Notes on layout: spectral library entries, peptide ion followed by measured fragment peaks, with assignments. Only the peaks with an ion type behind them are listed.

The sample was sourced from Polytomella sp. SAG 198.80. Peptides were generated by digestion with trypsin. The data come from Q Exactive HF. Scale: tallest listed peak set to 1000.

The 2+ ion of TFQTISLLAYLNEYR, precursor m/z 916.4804
* 120.081/22 = immonium F
* 136.076/14 = immonium Y
* 175.119/22 = y1+
* 221.128/14 = a2+
* 338.181/23 = y2+
* 377.182/22 = b3+
* 460.218/56 = b4-H2O+
* 581.269/65 = y4+
* 857.418/239 = y6+
* 928.449/316 = y7+
* 1041.529/342 = y8+
* 1154.616/344 = y9+
* 1241.653/1000 = y10+
* 1354.723/161 = y11+
Assignment confidence: 0.99

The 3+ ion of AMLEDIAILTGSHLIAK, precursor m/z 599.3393
* 157.134/21 = internal IA-CO
* 175.090/114 = a2+
* 185.128/25 = internal IA
* 201.124/27 = y2-NH3+
* 203.085/71 = b2+
* 215.139/32 = internal LT
* 218.151/22 = y2+
* 229.118/36 = internal DI
* 243.133/46 = internal LE
* 245.076/42 = internal ED
* 300.155/80 = internal DIA
* 340.151/46 = internal LED-H2O
* 358.161/251 = internal LED
* 395.203/35 = internal GSHL
* 413.240/47 = internal DIAI
* 429.198/154 = internal EDIA
* 444.319/44 = y4+
* 471.242/33 = internal LEDI
* 725.431/272 = y7+
* 826.477/702 = y8+
* 921.545/89 = y9-H2O+
* 939.561/1000 = y9+
* 1052.647/383 = y10+
* 1123.687/627 = y11+
Assignment confidence: 0.99

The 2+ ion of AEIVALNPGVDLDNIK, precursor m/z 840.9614
* 201.087/60 = b2+
* 272.124/13 = internal GVD
* 284.197/20 = internal IVA
* 314.170/110 = b3+
* 369.175/33 = internal PGVD
* 374.238/28 = y3+
* 413.239/64 = b4+
* 482.256/19 = internal PGVDL
* 484.275/70 = b5+
* 485.763/16 = y9++
* 489.266/44 = y4+
* 597.284/99 = internal PGVDLD
* 602.351/99 = y5+
* 717.378/135 = y6+
* 873.462/118 = y8+
* 970.517/1000 = y9+
* 1067.528/51 = y10-NH3+
* 1084.562/346 = y10+
* 1197.630/172 = y11+
* 1268.678/211 = y12+
Assignment confidence: 0.99